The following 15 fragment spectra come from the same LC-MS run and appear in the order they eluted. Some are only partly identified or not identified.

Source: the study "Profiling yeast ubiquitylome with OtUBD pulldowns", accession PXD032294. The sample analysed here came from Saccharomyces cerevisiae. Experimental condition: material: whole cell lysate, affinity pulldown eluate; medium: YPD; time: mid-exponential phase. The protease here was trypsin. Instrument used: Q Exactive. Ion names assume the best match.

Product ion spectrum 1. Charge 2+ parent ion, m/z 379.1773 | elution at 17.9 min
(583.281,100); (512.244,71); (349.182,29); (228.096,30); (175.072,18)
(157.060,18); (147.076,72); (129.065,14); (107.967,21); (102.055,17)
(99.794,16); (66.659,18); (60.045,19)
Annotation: 60.045: a1, 147.076: a2, 157.060: b2-18, 175.072: b2, 228.096: b3-18, 349.182: y3, 512.244: y4, 583.281: y5
Plausible peptides:
1) SSAYSSR (prob. 70%)

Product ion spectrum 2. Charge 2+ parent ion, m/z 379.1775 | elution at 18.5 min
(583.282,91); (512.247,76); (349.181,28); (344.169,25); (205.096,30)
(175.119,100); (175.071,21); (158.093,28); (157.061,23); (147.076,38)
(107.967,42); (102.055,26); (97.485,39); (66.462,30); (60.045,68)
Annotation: 60.045: a1, 147.076: a2, 157.061: b2-18, 158.093: y1-17, 175.071: b2, 175.119: y1, 349.181: y3, 512.247: y4, 583.282: y5
Plausible peptides:
1) SSAYSSR (prob. 80%)

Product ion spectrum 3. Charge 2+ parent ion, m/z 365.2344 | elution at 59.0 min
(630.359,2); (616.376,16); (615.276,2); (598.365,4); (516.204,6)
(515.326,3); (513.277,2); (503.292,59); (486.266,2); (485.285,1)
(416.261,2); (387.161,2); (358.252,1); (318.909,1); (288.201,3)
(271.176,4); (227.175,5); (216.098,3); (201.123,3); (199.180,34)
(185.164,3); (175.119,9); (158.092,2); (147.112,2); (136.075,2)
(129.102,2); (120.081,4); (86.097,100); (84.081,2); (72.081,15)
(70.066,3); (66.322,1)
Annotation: 86.097: imm L/I, 158.092: y1-17, 175.119: y1, 199.180: a2, 201.123: int. IS, 227.175: b2, 416.261: y4, 485.285: y5-18, 486.266: y5-17, 503.292: y5, 598.365: y6-18, 616.376: y6
Plausible peptides:
1) IISAIGR (prob. 75%)

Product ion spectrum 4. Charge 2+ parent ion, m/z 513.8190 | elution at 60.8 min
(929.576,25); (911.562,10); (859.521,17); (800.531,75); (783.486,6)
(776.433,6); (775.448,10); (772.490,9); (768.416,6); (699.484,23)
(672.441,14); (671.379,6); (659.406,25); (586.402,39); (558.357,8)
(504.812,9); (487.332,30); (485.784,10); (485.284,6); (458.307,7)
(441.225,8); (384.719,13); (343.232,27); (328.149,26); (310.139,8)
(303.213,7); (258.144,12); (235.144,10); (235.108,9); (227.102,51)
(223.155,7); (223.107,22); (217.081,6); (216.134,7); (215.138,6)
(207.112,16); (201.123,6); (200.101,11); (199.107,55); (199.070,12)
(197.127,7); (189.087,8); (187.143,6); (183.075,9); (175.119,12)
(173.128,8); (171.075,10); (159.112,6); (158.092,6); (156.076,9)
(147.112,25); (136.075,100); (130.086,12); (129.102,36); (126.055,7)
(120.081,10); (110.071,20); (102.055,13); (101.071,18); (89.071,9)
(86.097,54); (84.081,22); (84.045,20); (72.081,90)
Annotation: 84.045: imm E-18, 84.081: imm K-17, 86.097: imm L/I, 102.055: imm E, 129.102: y1-18, 130.086: y1-17, 147.112: y1, 173.128: a2, 201.123: b2, 303.213: y2, 487.332: y4, 504.812: precursor-18^2
Plausible peptides:
1) ISLPEALRK (prob. 45%)

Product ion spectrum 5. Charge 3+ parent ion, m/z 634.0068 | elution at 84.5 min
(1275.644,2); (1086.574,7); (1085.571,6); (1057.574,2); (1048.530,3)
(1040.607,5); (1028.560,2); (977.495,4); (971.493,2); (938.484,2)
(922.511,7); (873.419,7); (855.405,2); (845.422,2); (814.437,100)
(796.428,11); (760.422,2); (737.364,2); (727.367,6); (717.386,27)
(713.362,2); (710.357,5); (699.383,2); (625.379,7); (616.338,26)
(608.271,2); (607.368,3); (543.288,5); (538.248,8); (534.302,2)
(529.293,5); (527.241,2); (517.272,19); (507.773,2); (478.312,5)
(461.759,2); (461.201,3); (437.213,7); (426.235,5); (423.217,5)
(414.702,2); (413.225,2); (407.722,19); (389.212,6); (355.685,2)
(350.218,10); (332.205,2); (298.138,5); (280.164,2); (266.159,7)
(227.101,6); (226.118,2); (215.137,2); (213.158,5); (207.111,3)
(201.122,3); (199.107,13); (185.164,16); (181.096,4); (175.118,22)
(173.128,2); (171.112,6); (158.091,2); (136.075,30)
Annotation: no assignments
Plausible peptides: no reliable match

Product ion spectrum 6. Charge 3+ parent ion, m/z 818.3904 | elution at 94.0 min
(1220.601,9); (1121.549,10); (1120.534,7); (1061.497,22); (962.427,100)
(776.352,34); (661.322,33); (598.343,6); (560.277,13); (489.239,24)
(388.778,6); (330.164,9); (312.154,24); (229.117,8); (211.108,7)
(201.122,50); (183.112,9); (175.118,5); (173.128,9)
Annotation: no assignments
Plausible peptides: no confident match

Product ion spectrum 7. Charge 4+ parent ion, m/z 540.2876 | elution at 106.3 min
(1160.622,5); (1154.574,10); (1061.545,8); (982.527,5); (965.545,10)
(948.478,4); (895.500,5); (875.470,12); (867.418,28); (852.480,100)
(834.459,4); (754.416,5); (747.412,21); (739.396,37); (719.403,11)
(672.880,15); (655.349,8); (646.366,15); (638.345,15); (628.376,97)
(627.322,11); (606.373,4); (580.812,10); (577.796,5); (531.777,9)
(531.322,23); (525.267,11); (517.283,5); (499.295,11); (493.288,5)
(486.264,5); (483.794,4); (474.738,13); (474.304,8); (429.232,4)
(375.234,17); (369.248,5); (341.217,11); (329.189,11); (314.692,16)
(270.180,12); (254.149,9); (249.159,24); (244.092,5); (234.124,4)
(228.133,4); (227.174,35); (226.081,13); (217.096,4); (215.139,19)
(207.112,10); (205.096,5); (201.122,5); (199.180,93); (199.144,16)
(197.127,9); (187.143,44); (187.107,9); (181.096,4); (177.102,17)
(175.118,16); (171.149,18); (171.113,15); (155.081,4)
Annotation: no assignments
Plausible peptides: not identified

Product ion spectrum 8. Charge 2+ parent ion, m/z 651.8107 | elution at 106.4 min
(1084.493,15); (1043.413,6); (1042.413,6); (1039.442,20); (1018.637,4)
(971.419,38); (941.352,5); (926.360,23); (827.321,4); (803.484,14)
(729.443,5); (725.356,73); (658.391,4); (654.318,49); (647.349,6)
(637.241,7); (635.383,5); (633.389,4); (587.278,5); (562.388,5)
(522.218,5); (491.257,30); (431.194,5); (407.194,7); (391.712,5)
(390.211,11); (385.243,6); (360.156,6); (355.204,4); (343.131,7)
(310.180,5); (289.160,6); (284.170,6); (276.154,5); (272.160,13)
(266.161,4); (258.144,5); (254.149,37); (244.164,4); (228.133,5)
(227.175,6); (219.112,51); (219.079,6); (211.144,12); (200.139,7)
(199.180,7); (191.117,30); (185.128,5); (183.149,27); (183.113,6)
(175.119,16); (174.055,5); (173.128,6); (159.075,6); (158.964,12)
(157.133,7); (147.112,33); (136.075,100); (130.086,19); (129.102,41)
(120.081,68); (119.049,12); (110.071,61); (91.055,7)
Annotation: no assignments
Plausible peptides: none found

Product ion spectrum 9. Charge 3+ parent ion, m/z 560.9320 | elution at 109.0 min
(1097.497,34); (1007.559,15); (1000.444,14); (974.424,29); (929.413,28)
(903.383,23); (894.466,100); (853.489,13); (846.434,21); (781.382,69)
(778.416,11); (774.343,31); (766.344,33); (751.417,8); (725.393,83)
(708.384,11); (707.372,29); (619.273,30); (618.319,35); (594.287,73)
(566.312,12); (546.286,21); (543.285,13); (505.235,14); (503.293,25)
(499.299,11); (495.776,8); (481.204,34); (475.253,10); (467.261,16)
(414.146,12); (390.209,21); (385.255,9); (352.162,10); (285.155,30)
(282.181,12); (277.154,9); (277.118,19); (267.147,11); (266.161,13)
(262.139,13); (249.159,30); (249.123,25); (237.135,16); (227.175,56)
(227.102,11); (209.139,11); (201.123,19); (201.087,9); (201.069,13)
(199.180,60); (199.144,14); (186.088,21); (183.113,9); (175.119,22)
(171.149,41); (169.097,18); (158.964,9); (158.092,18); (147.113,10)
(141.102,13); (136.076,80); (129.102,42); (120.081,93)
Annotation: no assignments
Plausible peptides: no reliable match
Some peaks fit a peptide that may have been co-isolated: VVEFFEVKNDSTDLADHKPENPIR, 5+, precursor 560.69. Ions: 175.119: y1, 199.144: b2, 385.255: y3, 475.253: b4, 499.299: y4, 725.393: y6, 853.489: y7

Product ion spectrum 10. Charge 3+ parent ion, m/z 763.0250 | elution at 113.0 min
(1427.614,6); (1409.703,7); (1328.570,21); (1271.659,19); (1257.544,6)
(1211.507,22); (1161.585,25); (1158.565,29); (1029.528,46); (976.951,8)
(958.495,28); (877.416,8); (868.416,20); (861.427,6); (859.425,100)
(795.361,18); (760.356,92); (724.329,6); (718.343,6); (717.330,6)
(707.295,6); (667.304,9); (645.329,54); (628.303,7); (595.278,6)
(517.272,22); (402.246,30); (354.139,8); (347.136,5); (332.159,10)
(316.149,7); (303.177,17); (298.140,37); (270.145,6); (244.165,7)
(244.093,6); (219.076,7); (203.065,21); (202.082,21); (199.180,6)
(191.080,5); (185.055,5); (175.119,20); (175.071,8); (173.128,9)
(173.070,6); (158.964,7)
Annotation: no assignments
Plausible peptides: unidentified

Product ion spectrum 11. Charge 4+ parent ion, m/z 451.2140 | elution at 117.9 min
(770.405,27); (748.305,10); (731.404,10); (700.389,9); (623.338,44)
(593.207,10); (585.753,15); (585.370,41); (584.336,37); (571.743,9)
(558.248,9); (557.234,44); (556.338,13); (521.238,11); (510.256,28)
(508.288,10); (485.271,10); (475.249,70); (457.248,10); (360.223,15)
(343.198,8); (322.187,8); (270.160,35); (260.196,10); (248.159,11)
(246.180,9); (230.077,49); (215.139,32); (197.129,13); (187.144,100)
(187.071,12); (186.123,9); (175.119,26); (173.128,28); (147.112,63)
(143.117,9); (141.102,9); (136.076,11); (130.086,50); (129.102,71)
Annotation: no assignments
Plausible peptides: not identified
Some peaks fit a peptide that may have been co-isolated: KLGGEVFIDFTK, 3+, precursor 451.92. Ions: 147.112: y1, 248.159: y2, 485.271: b5, 510.256: y4, 584.336: b6, 623.338: y5, 731.404: b7, 770.405: y6

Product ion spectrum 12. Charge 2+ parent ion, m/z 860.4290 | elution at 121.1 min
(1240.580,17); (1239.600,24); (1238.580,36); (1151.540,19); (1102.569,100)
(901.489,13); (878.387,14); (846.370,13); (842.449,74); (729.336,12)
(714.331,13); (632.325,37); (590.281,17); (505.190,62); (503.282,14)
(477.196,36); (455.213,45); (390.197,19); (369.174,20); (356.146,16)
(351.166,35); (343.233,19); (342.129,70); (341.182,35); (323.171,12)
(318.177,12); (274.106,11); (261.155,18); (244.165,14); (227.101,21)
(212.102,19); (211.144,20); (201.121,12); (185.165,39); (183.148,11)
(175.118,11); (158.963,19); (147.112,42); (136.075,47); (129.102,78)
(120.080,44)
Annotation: 129.102: y1-18, 136.075: imm Y, 147.112: y1, 183.148: a2, 211.144: b2, 261.155: y2, 342.129: int. PED, 356.146: int. PEE, 455.213: b4, 505.190: int. PEDY, 842.449: y7, 878.387: b7, 1102.569: y9
Plausible peptides:
1) IPEDYPYPEEILNK (prob. 85%)

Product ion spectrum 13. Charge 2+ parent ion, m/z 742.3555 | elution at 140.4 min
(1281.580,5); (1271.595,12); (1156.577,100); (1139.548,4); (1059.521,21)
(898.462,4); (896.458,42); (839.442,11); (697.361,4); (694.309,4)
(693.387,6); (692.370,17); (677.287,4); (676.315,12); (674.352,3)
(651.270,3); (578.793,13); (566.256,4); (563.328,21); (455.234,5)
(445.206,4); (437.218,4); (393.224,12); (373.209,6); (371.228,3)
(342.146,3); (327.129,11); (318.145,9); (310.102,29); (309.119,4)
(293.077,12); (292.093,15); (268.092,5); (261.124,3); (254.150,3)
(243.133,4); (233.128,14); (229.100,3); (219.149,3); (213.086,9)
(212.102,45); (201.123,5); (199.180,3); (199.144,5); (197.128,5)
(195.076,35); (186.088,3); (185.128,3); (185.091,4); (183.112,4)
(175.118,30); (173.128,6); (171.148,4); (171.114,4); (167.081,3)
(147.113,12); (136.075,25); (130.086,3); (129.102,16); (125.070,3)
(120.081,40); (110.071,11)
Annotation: no assignments
Plausible peptides: not identified

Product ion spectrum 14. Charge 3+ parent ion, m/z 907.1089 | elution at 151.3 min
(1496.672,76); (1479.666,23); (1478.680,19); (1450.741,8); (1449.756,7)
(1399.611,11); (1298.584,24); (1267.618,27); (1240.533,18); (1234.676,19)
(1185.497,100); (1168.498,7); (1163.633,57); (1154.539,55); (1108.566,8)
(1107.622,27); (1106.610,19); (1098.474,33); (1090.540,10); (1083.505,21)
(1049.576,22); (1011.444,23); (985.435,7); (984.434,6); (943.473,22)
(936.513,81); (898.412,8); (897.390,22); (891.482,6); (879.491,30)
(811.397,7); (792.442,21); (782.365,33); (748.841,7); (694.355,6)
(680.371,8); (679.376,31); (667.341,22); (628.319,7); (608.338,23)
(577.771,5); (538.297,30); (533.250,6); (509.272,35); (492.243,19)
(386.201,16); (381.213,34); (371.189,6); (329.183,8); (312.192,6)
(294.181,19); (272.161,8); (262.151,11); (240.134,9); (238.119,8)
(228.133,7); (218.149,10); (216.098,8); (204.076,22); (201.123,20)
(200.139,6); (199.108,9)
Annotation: no assignments
Plausible peptides: no peptide assigned
Some peaks fit a peptide that may have been co-isolated: ISISTSGESVFLPTISSNDDEYLSR, 3+, precursor 906.44. Ions: 201.123: b2, 262.151: y2, 538.297: y4, 667.341: y5, 782.365: y6, 897.390: y7, 1011.444: y8, 1098.474: y9, 1185.497: y10, 1298.584: y11

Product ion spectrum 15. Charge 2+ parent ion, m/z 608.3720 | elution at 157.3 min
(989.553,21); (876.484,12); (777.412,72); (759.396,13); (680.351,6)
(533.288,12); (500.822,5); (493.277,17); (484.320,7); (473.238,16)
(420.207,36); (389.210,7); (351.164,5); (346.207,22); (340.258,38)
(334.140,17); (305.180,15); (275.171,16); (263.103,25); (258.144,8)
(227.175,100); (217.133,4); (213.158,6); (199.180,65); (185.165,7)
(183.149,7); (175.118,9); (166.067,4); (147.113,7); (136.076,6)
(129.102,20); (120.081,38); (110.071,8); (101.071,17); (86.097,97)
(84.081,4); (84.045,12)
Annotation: no assignments
Plausible peptides: unidentified